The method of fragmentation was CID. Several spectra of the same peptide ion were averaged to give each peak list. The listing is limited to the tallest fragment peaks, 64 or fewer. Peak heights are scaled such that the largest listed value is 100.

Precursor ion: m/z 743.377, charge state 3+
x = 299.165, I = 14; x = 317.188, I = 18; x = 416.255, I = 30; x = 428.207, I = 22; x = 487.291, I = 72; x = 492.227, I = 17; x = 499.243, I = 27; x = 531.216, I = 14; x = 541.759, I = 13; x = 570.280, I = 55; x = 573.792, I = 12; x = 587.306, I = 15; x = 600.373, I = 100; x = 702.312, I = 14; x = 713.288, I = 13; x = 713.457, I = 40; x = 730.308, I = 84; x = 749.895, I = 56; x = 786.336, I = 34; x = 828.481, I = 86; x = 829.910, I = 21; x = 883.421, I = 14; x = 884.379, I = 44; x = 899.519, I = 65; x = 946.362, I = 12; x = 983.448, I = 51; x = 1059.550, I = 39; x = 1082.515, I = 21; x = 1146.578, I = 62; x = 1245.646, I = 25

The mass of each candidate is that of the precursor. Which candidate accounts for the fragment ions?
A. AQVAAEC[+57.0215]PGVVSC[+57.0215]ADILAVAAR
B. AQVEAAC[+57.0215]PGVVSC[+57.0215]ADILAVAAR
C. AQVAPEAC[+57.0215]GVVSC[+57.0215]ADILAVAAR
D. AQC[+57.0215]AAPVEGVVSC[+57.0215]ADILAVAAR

Option B: AQVEAAC[+57.0215]PGVVSC[+57.0215]ADILAVAAR. Tally of matched b and y ions: 19 for A, 21 for B, 15 for C and 14 for D.

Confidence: 99%
Ions assigned: b3 = 299.165, y3 = 317.188, y4 = 416.255, b4 = 428.207, y5 = 487.291, b5 = 499.243, b6 = 570.280, y11^2 = 573.792, y6 = 600.373, a7 = 702.312, b7-17 = 713.288, y7 = 713.457, b7 = 730.308, y15^2 = 749.895, y8 = 828.481, y16^2 = 829.910, b9 = 884.379, y9 = 899.519, b10 = 983.448, y10 = 1059.550, b11 = 1082.515, y11 = 1146.578, y12 = 1245.646